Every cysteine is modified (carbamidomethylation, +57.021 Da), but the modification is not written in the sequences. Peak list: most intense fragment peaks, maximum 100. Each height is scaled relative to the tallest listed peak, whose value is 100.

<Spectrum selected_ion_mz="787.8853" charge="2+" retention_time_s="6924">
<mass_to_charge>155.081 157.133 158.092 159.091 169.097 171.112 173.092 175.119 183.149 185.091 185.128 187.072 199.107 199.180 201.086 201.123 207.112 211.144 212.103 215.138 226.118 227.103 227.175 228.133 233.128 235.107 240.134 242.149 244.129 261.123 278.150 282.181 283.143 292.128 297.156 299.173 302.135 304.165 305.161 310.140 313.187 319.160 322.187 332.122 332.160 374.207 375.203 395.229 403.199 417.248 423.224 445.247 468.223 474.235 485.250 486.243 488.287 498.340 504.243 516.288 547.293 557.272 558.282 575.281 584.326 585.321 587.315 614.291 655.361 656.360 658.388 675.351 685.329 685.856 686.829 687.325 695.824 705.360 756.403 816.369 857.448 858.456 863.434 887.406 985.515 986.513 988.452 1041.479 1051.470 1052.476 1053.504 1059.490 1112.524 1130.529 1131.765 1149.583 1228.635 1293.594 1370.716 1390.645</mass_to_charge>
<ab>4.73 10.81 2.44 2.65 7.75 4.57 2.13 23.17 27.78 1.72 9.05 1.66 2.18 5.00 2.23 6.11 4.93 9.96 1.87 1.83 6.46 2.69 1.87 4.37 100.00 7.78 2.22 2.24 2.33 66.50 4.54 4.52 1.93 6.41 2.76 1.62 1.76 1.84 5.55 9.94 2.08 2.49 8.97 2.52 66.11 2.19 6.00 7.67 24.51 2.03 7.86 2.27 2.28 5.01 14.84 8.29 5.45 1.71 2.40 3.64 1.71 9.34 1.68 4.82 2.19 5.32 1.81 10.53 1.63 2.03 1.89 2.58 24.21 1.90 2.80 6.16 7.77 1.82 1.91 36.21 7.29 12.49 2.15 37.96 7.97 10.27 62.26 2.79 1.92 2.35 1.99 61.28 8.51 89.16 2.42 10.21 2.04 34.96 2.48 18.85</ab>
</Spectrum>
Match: LAPYAATAMAEYFR (high, 99%)
Modifications: none
Elemental formula: C73H107N17O20S
Calculated mass: 1573.7599 Da
Backbone bonds with an ion: 12 of 13
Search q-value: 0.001
Protein match: ATP synthase subunit alpha (atpA, Q5LNN9)
Precursor neutral mass: 1573.756 Da
Cleavage: one end was not made by the enzyme
Labelled peaks: 233.128: internal-PY-CO; 1130.529: y10; 261.123: internal-PY; 332.160: internal-APY; 988.452: y8; 1059.490: y9; 887.406: y7; 816.369: y6; 1293.594: y11; 403.199: internal-APYA; 685.329: y5; 175.119: y1; 1390.645: y12; 485.250: y3; 157.133: a2; 614.291: y4; 185.128: b2; 322.187: y2; 1112.524: y10-H2O; 235.107: internal-YA; 695.824: y12(2+); 169.097: internal-AP; 226.118: internal-AAT-H2O; 305.161: y2-NH3; 207.112: internal-YA-CO; 575.281: internal-PYAATA; 155.081: internal-AT-H2O; 282.181: b3; 1041.479: y9-H2O; 158.092: y1-NH3; 504.243: internal-PYAAT; 244.129: internal-AAT; 468.223: y3-NH3; 445.247: b4; 201.086: internal-AE; 173.092: internal-AT; 417.248: a4; 587.315: b6

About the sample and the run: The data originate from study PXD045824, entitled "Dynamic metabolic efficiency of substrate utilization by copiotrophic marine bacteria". Species listed for the study: Alteromonas macleodii and Ruegeria pomeroyi DSS-3. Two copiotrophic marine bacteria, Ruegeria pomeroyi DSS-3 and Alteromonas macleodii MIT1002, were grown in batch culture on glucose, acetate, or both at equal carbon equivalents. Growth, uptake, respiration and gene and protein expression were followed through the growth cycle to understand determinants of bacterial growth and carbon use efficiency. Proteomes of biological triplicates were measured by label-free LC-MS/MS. Sample details: strain: DSS-3; material: cells; medium: acetate. Proteins were cut into peptides with trypsin. Measured on Orbitrap Fusion.